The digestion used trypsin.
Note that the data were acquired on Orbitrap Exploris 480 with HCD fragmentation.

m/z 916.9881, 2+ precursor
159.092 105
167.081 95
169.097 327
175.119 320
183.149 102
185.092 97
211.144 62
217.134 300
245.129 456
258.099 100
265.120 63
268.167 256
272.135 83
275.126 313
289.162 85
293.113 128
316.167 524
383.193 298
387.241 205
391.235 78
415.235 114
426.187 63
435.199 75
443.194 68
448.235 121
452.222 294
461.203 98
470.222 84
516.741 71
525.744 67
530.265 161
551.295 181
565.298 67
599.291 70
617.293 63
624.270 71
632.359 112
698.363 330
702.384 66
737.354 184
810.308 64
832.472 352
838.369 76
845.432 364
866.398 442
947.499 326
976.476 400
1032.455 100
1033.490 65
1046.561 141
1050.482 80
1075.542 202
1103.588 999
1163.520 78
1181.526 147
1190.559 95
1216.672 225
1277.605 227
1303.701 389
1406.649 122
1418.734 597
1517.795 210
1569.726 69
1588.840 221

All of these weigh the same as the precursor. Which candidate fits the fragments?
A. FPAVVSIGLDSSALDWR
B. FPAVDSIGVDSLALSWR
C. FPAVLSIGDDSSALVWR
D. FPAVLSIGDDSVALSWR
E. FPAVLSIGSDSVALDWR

Best fit: B

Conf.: 90%
Explained peaks: 1103.588: y10, 1418.734: y13, 316.167: b3, 245.129: b2, 1303.701: y12, 832.472: y7, 169.097: int PA, 947.499: y8, 175.119: y1, 217.134: a2, 383.193: int PAVD, 268.167: int PAV, 1216.672: y11, 1588.840: y15, 1517.795: y14, 387.241: a4, 530.265: b5, 1046.561: y9, 448.235: y3, 415.235: b4, 632.359: y5, 159.092: immonium W, 470.222: int PAVDS, 599.291: b6-H2O, 617.293: b6
Probable co-eluting peptide: HHWYLEPSMYESDVMFFVYNR/3 at m/z 917.41, with 275.126: b2, 289.162: y2, 461.203: b3, 551.295: y4, 624.270: b4, 698.363: y5, 737.354: b5, 845.432: y6, 866.398: b6, 976.476: y7, 1050.482: b8, 1075.542: y8, 1181.526: b9, 1277.605: y10, 1406.649: y11